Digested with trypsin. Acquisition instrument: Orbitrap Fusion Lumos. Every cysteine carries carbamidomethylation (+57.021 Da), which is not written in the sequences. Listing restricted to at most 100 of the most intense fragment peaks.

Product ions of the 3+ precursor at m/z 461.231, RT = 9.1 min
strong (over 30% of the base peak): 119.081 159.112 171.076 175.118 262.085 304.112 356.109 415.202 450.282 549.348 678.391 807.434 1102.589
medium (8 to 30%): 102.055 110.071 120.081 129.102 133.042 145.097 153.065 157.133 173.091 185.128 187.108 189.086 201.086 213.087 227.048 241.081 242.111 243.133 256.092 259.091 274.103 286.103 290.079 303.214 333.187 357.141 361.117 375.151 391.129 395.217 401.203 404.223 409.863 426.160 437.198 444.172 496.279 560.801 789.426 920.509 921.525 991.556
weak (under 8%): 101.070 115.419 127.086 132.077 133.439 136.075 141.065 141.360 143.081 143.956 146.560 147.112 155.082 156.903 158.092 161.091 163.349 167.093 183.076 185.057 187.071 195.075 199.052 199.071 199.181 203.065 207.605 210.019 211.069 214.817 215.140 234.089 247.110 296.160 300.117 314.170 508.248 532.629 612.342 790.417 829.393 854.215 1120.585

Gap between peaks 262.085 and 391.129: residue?
The difference is 129.044, which corresponds to glutamate (E), residue mass 129.043.

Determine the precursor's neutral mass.
Taking the proton mass 1.00728 off the m/z and then multiplying by 3 gives 1380.671 Da.

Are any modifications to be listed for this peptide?
None.

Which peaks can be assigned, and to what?
| m/z | ion |
|---|---|
| 175.118 | y1 +R |
| 303.214 | y2 +K |
| 450.282 | y3 +F |
| 549.348 | y4 +V |
| 678.391 | y5 +E |
| 807.434 | y6 +E |
| 404.223 | y6++ |
| 920.509 | y7 +L |
| 991.556 | y8 +A |
| 496.279 | y8++ |
| 1120.585 | y9 +E |
| 560.801 | y9++ |
| 262.085 | b2 +TC |
| 391.129 | b3 +E |
| 158.092 | y1-NH3 |
| 789.426 | y6-H2O |
| 790.417 | y6-NH3 |
| 395.217 | y6-H2O++ |
| 1102.589 | y9-H2O |
| 234.089 | a2 |
| 296.160 | int(EAL-H2O) |
| 314.170 | int(EAL) |
| 361.117 | int(CEA) |
| 102.055 | E immonium |
| 120.081 | F immonium |
| 133.042 | C(cam) immonium |

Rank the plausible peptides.
- TCEALEEVFKR (confidence 0.99)

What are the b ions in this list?
b2 and b3.

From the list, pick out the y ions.
y1, y2, y3, y4, y5, y6, y7, y8 and y9.

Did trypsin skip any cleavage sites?
missed=1; after K10.

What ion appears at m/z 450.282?
m/z 450.282 represents y3, namely the last 3 residues (FKR), charge 1+.